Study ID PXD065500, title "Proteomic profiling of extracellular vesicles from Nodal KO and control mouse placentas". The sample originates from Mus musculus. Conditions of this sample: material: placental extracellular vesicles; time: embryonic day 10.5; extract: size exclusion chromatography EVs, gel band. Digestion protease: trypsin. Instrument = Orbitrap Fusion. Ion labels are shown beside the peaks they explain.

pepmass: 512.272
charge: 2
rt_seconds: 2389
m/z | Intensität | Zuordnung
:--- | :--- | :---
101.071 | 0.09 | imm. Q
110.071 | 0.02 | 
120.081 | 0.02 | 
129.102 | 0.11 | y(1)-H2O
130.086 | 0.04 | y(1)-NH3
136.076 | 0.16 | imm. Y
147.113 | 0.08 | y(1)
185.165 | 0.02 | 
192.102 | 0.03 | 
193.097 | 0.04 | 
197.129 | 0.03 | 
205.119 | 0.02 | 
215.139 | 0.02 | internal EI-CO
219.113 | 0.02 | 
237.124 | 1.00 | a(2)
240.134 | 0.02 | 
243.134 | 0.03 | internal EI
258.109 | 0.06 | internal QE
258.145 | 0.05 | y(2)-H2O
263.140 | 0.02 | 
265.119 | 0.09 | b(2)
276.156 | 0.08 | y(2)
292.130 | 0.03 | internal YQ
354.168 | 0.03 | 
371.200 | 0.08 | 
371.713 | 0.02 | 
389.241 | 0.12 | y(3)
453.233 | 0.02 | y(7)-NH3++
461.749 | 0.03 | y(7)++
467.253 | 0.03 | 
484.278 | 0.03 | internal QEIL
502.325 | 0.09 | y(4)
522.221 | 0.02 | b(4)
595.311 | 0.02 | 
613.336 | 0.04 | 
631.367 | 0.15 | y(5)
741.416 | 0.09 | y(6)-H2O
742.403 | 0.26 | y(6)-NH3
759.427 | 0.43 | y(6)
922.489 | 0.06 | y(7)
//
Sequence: TYQEILEK
ID confidence: 99%
Other contenders: nothing close
Modifications: none; Calculated mass: 1022.5284 Da; Intensity explained: 87%; Backbone bonds with an ion: 7 of 7; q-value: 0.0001; Protein's organism: Mus musculus; Neutral mass: 1022.529 Da